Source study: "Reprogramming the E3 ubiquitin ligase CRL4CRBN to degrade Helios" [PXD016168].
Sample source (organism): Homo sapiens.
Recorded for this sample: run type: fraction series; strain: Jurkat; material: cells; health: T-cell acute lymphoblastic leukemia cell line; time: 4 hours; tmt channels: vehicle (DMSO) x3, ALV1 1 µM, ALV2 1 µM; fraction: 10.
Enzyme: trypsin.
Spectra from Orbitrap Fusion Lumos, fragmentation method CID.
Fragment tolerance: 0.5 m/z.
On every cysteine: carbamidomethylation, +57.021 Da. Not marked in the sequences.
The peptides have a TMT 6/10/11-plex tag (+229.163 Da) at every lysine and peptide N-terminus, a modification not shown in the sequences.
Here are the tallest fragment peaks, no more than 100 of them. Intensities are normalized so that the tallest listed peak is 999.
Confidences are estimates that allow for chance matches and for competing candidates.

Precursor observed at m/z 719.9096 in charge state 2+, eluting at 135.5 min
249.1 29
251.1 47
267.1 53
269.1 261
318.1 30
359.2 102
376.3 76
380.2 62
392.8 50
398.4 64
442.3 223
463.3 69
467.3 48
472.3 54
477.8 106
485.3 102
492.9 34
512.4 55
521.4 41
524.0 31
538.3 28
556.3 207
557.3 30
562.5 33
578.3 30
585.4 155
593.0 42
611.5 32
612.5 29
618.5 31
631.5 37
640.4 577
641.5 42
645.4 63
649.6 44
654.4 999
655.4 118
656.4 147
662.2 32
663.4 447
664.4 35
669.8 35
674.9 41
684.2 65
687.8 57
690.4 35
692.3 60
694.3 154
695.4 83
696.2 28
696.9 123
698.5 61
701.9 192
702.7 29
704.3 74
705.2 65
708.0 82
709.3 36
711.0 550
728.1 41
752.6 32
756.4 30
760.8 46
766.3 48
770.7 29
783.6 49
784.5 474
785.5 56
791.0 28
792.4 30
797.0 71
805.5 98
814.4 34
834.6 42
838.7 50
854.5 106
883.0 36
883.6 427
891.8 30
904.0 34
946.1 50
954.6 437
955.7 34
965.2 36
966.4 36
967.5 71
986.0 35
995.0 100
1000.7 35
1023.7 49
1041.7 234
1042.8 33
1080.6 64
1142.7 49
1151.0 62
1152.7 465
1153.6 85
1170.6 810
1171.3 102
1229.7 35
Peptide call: EILAQVASEHL
Probability correct: 0.99
Formula: C61[13C]4H108N15[15N]O20; Monoisotopic mass: 1437.8030 Da; Backbone bonds with an ion: 10 of 10; Protein: SWI/SNF-related matrix-associated actin-dependent regulator of chromatin subfamily E member 1-related (HMG20B, Q9P0W2); Species: Homo sapiens; Measured neutral mass: 1437.805 Da; Stretches of unproven order: none
Peaks accounted for: 251.1 -> y2-H2O | 269.1 -> y2 | 359.2 -> b1 | 380.2 -> y3-H2O | 467.3 -> y4-H2O | 472.3 -> b2 | 485.3 -> y4 | 538.3 -> y5-H2O | 556.3 -> y5 | 557.3 -> y5 M+1 | 585.4 -> b3 | 654.4 -> b10++ | 655.4 -> y6 | 656.4 -> b4 | 711.0 -> precursor-H2O++ | 784.5 -> b5 | 785.5 -> b5 M+1 | 854.5 -> y8 | 883.6 -> b6 | 954.6 -> b7 | 955.7 -> b7 M+1 | 967.5 -> y9 | 1023.7 -> b8-H2O | 1041.7 -> b8 | 1042.8 -> b8 M+1 | 1080.6 -> y10 | 1142.7 -> a9 | 1152.7 -> b9-H2O | 1170.6 -> b9